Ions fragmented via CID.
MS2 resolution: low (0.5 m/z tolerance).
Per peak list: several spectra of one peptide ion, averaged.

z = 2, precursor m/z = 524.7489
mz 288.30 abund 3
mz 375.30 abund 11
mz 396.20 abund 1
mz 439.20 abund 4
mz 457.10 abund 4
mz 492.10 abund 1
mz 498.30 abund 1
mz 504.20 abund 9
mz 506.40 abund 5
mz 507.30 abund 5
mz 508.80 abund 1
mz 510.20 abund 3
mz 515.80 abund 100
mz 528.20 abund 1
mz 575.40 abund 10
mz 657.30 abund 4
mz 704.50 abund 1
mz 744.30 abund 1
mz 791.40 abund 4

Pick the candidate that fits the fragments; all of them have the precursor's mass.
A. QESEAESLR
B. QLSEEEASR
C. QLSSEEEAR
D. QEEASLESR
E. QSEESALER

Answer: A
b and y ions with a match: 7 for A, 0 for B, 2 for C, 3 for D and 3 for E.

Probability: 0.99
Identified fragments: 515.80: precursor-H2O²⁺, 375.30: y3, 575.40: y5, 504.20: y4, 657.30: b6-NH3, 791.40: y7, 457.10: b4-NH3, 288.30: y2, 744.30: b7-NH3